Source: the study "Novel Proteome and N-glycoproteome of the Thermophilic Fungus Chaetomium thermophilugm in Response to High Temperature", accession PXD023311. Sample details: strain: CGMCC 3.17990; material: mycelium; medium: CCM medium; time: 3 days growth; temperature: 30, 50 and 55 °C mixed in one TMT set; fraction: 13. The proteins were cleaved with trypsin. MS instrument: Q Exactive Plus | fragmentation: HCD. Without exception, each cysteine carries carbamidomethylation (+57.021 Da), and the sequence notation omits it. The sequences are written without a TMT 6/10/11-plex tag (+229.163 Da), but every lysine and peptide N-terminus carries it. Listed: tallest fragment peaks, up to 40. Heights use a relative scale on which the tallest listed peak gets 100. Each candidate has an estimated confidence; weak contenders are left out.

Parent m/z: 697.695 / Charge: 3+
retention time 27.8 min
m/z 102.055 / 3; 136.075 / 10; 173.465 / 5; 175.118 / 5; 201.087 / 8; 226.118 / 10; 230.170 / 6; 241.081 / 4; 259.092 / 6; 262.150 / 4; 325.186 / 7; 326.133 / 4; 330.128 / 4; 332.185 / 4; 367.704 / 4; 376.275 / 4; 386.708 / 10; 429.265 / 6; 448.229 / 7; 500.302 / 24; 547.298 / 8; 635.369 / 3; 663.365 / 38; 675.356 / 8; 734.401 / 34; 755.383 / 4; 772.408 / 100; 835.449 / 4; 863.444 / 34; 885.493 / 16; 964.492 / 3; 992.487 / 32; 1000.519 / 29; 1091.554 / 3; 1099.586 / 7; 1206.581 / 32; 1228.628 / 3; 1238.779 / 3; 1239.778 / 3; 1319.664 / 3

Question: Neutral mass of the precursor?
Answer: 2090.063 Da; that is (m/z − 1.00728) times 3.

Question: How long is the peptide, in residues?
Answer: The peptide is 16 residues long.

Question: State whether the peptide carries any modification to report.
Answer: Negative.

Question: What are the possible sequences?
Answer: AQAYAEEVDIPQVWSR, probability 99%

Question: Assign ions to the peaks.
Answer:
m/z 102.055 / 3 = imm E; 136.075 / 10 = imm Y; 173.465 / 5 = ?; 175.118 / 5 = y(1); 201.087 / 8 = AE internal; 226.118 / 10 = PQ internal; 230.170 / 6 = tag ion; 241.081 / 4 = EE-H2O internal; 259.092 / 6 = EE internal; 262.150 / 4 = y(2); 325.186 / 7 = PQV internal; 326.133 / 4 = ?; 330.128 / 4 = AEE internal; 332.185 / 4 = ?; 367.704 / 4 = ?; 376.275 / 4 = ?; 386.708 / 10 = y(6) 2+; 429.265 / 6 = b(2); 448.229 / 7 = y(3); 500.302 / 24 = b(3); 547.298 / 8 = y(4); 635.369 / 3 = a(4); 663.365 / 38 = b(4); 675.356 / 8 = y(5); 734.401 / 34 = b(5); 755.383 / 4 = y(6)-NH3; 772.408 / 100 = y(6); 835.449 / 4 = a(6); 863.444 / 34 = b(6); 885.493 / 16 = y(7); 964.492 / 3 = a(7); 992.487 / 32 = b(7); 1000.519 / 29 = y(8); 1091.554 / 3 = b(8); 1099.586 / 7 = y(9); 1206.581 / 32 = b(9); 1228.628 / 3 = y(10); 1238.779 / 3 = ?; 1239.778 / 3 = ?; 1319.664 / 3 = b(10)

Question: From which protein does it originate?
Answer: Clathrin heavy chain (CTHT_0072960, G0SHQ1, Chaetomium thermophilum), residues 1103 to 1118.

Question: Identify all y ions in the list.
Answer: y1, y2, y3, y4, y5, y6, y7, y8, y9 and y10.

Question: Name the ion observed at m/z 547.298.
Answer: The signal at m/z 547.298 corresponds to y(4), namely the last 4 residues (VWSR), charge 1+.